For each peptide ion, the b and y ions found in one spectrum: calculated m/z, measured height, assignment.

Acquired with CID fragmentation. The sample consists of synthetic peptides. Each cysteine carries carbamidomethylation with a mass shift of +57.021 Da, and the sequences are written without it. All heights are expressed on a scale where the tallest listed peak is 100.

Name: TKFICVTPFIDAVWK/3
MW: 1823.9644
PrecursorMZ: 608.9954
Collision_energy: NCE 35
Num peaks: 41
189.113 1 b3++
230.150 3 b2
309.666 1 y5++
325.670 1 b5++
333.192 5 y2
366.208 3 y6++
375.204 5 b6++
377.218 1 b3
425.728 41 b7++
432.261 2 y3
474.255 3 b8++
488.269 100 y8++
490.302 10 b4
503.298 4 y4
538.792 24 y9++
547.789 10 b9++
588.327 4 y10++
604.331 1 b10++
618.325 11 y5
650.333 4 b5
661.844 4 b11++
668.342 13 y11++
697.363 3 b12++
724.884 2 y12++
731.409 13 y6
746.897 3 b13++
749.401 20 b6
798.418 7 y13++
839.937 4 b14++
850.449 46 b7
862.466 1 y14++
878.477 6 y7
947.502 1 b8
975.530 69 y8
1076.578 6 y9
1094.570 2 b9
1175.646 1 y10
1207.654 1 b10
1322.681 1 b11
1393.718 1 b12
1492.787 1 b13

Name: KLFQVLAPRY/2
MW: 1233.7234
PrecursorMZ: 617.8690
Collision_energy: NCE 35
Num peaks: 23
182.081 1 y1
242.186 8 b2
310.182 1 y5++
338.182 2 y2
365.237 1 b6++
389.255 14 b3
423.745 1 y7++
435.235 61 y3
449.281 1 b8++
497.279 1 y8++
506.272 85 y4
517.313 4 b4
527.332 27 b9++
553.821 1 y9++
619.356 1 y5
718.425 60 y6
729.466 32 b6
800.503 39 b7
846.483 52 y7
897.556 1 b8
993.552 100 y8
1053.657 1 b9
1106.636 55 y9

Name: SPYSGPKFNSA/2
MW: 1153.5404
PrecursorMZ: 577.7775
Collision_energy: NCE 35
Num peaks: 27
177.087 8 y2
185.092 11 b2
291.130 4 y3
332.177 1 y6++
348.155 44 b3
359.182 1 b7++
360.687 3 y7++
404.203 1 y8++
432.716 11 b8++
435.187 43 b4
438.198 4 y4
485.735 35 y9++
489.738 15 b9++
492.209 31 b5
533.254 66 b10++
534.261 36 y10++
566.293 4 y5
589.262 2 b6
663.346 64 y6
717.357 16 b7
720.367 78 y7
807.400 100 y8
864.425 18 b8
970.463 32 y9
978.468 43 b9
1065.500 2 b10
1067.516 1 y10

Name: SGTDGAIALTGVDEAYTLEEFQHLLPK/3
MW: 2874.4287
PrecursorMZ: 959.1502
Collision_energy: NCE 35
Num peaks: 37
357.250 18 y3
361.135 10 b4
368.229 1 y6++
418.157 3 b5
470.334 9 y4
489.194 35 b6
506.285 3 y8++
570.806 5 y9++
602.278 53 b7
607.393 11 y5
627.348 4 y10++
673.315 43 b8
677.872 1 y11++
735.451 3 y6
759.404 100 y12++
786.399 41 b9
794.922 5 y13++
859.443 41 y14++
882.520 14 y7
887.447 75 b10
916.957 60 y15++
944.468 14 b11
966.491 7 y16++
1011.562 13 y8
1043.537 7 b12
1140.605 15 y9
1158.564 3 b13
1253.689 18 y10
1315.671 38 y24++
1354.737 8 y11
1358.643 2 b15
1394.706 1 y26++
1517.800 4 y12
1588.837 1 y13
1622.754 1 b17
1717.880 2 y14
1735.839 1 b18

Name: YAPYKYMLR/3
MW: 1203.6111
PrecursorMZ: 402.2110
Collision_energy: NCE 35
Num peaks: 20
175.119 2 y1
210.125 1 y3++
235.108 13 b2
288.203 1 y2
291.657 1 y4++
312.163 1 b5++
332.160 1 b3
355.705 1 y5++
393.695 7 b6++
419.243 1 y3
437.236 1 y6++
459.215 1 b7++
485.763 100 y7++
495.224 1 b4
515.757 1 b8++
521.281 4 y8++
582.307 1 y4
623.319 1 b5
710.402 1 y5
786.382 1 b6

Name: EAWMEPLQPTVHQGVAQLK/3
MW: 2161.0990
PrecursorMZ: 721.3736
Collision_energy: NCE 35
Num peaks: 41
260.197 1 y2
308.195 1 y6++
372.224 1 y7++
387.166 3 b3
388.255 1 y3
440.754 1 y8++
459.293 1 y4
490.288 1 y9++
518.207 2 b4
540.812 1 y10++
558.361 1 y5
589.338 11 y11++
615.382 1 y6
647.249 7 b5
653.367 2 y12++
709.909 3 y13++
710.340 3 b12++
743.441 1 y7
744.302 1 b6
758.436 100 y14++
774.369 1 b13++
802.880 1 b14++
822.957 28 y15++
852.414 1 b15++
857.386 1 b7
880.500 1 y8
887.933 1 b16++
888.477 23 y16++
979.568 1 y9
981.517 6 y17++
985.445 2 b8
1008.504 1 b18++
1017.035 1 y18++
1080.616 1 y10
1082.498 1 b9
1177.669 1 y11
1183.545 1 b10
1282.614 1 b11
1305.727 1 y12
1419.673 1 b12
1515.864 1 y14

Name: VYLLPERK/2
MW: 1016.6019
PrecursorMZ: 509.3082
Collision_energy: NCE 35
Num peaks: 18
147.113 1 y1
263.139 34 b2
265.158 4 y4++
303.214 12 y2
321.700 1 y5++
376.223 48 b3
378.242 26 y6++
432.257 1 y3
436.255 1 b7++
459.774 17 y7++
489.307 14 b4
529.309 100 y4
586.360 1 b5
642.393 40 y5
715.403 6 b6
755.477 45 y6
871.504 3 b7
918.541 2 y7